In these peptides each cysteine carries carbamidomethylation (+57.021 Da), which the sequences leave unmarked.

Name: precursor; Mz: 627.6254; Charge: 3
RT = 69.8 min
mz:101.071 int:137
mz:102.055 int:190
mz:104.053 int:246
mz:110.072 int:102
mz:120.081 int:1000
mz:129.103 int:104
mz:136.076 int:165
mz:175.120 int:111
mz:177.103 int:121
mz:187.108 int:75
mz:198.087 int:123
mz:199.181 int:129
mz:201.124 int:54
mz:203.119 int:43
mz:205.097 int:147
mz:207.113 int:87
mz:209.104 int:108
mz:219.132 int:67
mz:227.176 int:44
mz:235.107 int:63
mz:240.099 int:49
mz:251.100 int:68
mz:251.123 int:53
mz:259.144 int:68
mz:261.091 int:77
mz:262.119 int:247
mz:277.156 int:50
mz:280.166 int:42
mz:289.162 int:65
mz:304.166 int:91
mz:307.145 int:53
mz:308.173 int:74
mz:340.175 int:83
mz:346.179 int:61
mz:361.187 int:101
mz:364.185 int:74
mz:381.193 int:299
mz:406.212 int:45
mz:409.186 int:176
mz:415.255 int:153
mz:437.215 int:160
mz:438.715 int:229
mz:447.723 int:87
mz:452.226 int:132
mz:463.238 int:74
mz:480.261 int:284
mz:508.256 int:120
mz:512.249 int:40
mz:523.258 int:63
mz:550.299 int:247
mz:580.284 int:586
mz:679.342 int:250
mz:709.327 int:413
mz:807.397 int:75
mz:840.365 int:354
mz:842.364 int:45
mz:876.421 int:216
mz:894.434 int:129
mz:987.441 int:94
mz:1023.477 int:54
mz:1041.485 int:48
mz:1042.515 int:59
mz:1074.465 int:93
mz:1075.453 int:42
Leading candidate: HAVELEQSFMEGAYNR
Confidence in the match: 0.99
Elemental formula: C81H121N23O27S | Monoisotopic mass: 1879.8523 Da | Matched intensity: 64% | Backbone bonds with an ion: 14 of 15 | Protein: PCI domain-containing protein (AXG93_1217s1130, A0A176VU50) | Location: 144-159 | Observed mass: 1879.854 Da
Peak labels: imm F 120.08, y5 580.28, y6 709.33, y7 840.37, b6 679.34, b5 550.30, imm M 104.05, b8-H2O++ 438.72, b8-H2O 876.42, imm E 102.06, imm Y 136.08, b4 437.22, imm Q 101.07, y3 452.23, b8 894.43, y1 175.12, b2 209.10, imm H 110.07, y8 987.44, y9 1074.47, internal-SF-CO 207.11, b8++ 447.72, b6++ 340.18, internal-ME 261.09, b7 807.40, b3 308.17, y2 289.16, y4 523.26, internal-SF 235.11, b9-H2O++ 512.25

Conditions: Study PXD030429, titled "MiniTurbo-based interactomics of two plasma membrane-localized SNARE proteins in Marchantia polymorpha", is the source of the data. Biological source: Marchantia polymorpha. Protease: trypsin. Peptides were fragmented with HCD and the spectra were recorded on Q Exactive.